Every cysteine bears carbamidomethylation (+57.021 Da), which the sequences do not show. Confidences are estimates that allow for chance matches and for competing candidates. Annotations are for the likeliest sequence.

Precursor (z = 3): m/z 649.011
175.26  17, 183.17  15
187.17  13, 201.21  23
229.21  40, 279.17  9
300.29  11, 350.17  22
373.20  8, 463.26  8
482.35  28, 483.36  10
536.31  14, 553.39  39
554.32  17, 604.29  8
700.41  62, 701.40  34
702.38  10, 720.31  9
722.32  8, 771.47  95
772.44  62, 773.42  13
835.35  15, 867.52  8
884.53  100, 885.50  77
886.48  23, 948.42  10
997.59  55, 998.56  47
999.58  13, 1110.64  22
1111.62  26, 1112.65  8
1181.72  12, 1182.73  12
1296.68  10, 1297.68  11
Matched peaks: 175.26 is y1, 482.35 is y4, 553.39 is y5, 700.41 is y6, 771.47 is y7, 884.53 is y8, 997.59 is y9, 1110.64 is y10, 1181.72 is y11, 1296.68 is y12, 229.21 is b2, 300.29 is b3, 835.35 is b8, 948.42 is b9, 536.31 is y5-NH3, 867.52 is y8-NH3, 722.32 is y13-NH3^2, 201.21 is a2, 483.36 is y4 13C, 554.32 is y5 13C, 701.40 is y6 13C
Proposed peptide: LDAGEYDALILAFAGLHR
How sure: 0.99
PTMs: none
Molecular formula: C89H137N23O26
Explained intensity: 61%
From protein: Porphobilinogen deaminase (hemC, Q10VY0)
Protein positions: 166-183
Taxon: Trichodesmium erythraeum
Residues whose order the peaks leave open: L1-D2, G4-Y6, G15-H17

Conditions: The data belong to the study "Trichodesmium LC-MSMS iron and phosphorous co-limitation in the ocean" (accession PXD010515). Species sampled: Trichodesmium erythraeum IMS101. The sample: strain: IMS101. Protease for the digest: trypsin. Tandem mass spectra were obtained on Orbitrap Fusion. The fragment scans are low resolution (about ±0.5 m/z).